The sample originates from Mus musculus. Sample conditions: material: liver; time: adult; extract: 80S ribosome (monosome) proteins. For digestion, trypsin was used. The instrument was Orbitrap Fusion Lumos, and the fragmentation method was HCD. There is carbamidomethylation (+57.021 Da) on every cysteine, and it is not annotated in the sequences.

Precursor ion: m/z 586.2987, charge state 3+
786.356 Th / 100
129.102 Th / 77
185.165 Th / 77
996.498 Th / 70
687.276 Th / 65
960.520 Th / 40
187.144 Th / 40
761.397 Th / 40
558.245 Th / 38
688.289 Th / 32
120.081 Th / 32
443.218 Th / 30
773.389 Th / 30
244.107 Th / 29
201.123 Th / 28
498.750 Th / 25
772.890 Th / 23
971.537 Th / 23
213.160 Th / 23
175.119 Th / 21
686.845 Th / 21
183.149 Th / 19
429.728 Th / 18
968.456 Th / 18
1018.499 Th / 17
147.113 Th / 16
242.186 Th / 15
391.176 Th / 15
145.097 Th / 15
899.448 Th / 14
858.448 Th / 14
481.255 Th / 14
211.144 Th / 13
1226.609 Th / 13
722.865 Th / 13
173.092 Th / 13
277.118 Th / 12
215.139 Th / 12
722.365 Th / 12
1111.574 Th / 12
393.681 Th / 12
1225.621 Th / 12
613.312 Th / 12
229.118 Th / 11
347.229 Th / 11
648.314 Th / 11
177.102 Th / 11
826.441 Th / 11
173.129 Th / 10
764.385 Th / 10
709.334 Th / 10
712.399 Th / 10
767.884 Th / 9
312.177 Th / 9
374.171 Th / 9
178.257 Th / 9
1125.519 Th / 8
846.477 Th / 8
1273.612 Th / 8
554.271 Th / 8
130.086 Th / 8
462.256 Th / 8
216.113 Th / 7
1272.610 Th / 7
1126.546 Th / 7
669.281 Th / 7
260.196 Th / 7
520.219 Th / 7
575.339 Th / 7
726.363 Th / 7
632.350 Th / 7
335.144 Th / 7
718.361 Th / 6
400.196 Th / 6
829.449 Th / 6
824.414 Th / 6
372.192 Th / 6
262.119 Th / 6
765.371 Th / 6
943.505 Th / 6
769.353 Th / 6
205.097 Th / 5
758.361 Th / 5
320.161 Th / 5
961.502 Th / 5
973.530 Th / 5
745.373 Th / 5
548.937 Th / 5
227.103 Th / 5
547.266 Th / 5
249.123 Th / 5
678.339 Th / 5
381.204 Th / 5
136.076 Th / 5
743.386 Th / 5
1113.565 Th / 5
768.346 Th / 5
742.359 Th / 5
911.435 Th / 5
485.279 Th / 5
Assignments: 175.119 y1, 312.177 y2, 443.218 y3, 558.245 y4, 687.276 y5, 786.356 y6, 393.681 y6++, 899.448 y7, 996.498 y8, 498.750 y8++, 1125.519 y9, 1272.610 y10, 758.361 y12++, 242.186 b2, 485.279 b4, 632.350 b5, 761.397 b6, 381.204 b6++, 858.448 b7, 429.728 b7++, 971.537 b8, 669.281 y5-H2O, 335.144 y5-H2O++, 768.346 y6-H2O, 554.271 y9-H2O++, 743.386 b6-H2O, 372.192 b6-H2O++, 374.171 int FEP, 391.176 int GWF, 520.219 int GWFE, 120.081 imm(F), 1273.612 y10 isotope
Proposed peptide: LKGWFEPIVEDMHR
Posterior probability: 99%
Mods: none
Elemental formula: C81H121N21O21S
Calculated mass: 1755.8767 Da
Precursor mass error: -1.4 ppm
Matched intensity: 41%
Bonds covered: 11 of 13
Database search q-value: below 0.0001
Protein match: Apolipoprotein E (Apoe, P08226)
Position in protein: 271-284
Protein's organism: Mus musculus
Observed mass: 1755.874 Da
Residues the ladder does not order: L1-K2, G3-W4
Probably mixed in: VITAFNDGLNHLDSLK/3 at m/z 586.31, with 147.113 y1, 213.160 b2, 260.196 y2, 347.229 y3, 462.256 y4, 575.339 y5, 712.399 y6, 826.441 y7, 1111.574 y10, 1225.621 y11